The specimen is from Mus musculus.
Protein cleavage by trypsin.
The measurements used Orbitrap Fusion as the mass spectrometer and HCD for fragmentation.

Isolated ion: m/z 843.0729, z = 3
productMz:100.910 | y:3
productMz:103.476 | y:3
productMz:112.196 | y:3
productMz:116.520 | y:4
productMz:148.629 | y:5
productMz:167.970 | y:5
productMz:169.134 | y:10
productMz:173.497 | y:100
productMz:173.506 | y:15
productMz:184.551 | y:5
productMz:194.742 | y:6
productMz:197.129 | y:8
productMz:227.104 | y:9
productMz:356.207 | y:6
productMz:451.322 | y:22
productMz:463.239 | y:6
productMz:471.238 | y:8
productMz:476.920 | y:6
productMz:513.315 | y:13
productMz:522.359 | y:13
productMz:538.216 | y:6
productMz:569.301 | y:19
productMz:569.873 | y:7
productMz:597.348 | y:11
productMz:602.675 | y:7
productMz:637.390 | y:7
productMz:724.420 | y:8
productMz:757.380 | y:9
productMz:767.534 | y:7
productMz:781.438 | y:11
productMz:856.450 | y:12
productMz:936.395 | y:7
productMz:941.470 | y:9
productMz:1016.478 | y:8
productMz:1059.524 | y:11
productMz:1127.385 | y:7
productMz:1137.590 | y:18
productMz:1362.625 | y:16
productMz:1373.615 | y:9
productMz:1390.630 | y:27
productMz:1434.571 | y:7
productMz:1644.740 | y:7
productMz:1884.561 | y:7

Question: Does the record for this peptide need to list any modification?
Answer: Yes, it bears carbamidomethylation on C7, carbamidomethylation on C9, carbamidomethylation on C16 and a TMTpro tag on K21.

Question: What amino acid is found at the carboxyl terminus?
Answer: Lysine (K).

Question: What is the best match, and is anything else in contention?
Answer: RAQAGLC[Carbamidomethyl]VC[Carbamidomethyl]ASSEPVC[Carbamidomethyl]GSDAK[TMTpro]
Match confidence: confident, 99%

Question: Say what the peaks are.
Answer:
451.322 y1 +K[TMTpro]
522.359 y2 +A
637.390 y3 +D
724.420 y4 +S
781.438 y5 +G
941.470 y6 +C[Carbamidomethyl]
471.238 y6(2+)
1137.590 y8 +PV
569.301 y8(2+)
356.207 b3 +RAQ
597.348 b6 +AGL
757.380 b7 +C[Carbamidomethyl]
856.450 b8 +V
1016.478 b9 +C[Carbamidomethyl]
1390.630 b13
1373.615 b13-NH3
1362.625 a13
169.134 internal PV-CO
197.129 internal PV
227.104 internal EP

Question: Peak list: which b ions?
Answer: b3, b6, b7, b8, b9 and b13.

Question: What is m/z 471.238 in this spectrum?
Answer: The ion at m/z 471.238 is y6(2+), corresponding to the last 6 residues (CGSDAK), charge 2+.

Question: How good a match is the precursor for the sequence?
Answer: With a calculated m/z of 843.0723, the error comes to +0.8 ppm.

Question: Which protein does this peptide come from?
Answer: Serine protease HTRA1 (Htra1, Q9R118), residues 104 to 124.